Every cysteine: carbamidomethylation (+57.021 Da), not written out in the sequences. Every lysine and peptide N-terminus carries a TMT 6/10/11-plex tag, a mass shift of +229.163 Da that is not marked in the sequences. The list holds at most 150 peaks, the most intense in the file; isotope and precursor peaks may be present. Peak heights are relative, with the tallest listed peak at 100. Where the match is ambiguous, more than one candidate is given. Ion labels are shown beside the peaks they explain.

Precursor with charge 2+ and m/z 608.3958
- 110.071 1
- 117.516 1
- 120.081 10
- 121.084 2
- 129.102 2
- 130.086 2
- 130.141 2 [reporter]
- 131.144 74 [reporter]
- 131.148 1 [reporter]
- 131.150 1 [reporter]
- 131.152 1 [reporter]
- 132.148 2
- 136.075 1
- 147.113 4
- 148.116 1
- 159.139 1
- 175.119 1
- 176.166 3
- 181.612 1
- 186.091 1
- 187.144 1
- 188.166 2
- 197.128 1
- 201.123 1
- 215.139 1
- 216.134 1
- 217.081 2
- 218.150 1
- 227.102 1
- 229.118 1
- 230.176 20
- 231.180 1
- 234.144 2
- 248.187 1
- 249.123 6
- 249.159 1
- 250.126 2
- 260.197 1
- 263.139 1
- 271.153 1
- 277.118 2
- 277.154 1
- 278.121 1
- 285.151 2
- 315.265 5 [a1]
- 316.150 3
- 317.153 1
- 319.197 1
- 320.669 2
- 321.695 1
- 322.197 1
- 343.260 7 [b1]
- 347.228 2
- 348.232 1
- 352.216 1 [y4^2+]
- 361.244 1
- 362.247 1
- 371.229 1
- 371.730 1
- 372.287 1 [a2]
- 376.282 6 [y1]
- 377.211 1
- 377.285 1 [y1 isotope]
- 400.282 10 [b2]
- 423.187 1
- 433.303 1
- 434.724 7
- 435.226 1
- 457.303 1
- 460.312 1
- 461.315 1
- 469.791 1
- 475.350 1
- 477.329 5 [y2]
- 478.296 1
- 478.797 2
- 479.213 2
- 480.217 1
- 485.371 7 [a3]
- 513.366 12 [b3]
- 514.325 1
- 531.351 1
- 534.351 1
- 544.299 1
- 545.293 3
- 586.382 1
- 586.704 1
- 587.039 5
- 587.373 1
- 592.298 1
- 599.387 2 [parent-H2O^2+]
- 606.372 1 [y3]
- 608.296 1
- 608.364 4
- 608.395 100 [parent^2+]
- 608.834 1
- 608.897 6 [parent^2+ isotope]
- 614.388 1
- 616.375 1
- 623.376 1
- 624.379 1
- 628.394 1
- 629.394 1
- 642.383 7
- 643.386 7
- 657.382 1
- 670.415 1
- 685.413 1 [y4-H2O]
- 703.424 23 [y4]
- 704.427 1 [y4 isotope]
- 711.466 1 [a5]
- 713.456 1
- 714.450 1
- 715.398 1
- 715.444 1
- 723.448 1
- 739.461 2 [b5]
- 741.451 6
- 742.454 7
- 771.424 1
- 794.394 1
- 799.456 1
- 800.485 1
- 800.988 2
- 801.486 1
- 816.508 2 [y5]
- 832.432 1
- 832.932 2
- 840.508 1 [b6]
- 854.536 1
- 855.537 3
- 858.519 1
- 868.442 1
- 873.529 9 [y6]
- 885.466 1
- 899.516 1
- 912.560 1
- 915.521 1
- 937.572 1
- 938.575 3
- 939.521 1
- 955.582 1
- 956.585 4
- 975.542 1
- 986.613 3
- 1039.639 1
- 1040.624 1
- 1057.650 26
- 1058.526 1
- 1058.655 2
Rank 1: IGLPETK
Estimated probability: 95%
Chemical formula: C50[13C]8H100N10[15N]2O15
Theoretical neutral mass: 1214.7640 Da
Share of listed intensity explained: 55%
Bond coverage: 6 of 6
From protein: Fatty acid oxidation complex subunit alpha (fadB, Q8X8I2)
Location: 135-141
Organism: Escherichia coli

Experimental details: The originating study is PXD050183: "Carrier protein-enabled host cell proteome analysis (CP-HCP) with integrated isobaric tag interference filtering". Sample species: Escherichia coli. Sample conditions: strain: DH5-alpha; material: cell lysate digest; medium: LB broth. Enzyme used for proteolysis: trypsin. Acquisition: HCD on Orbitrap Fusion.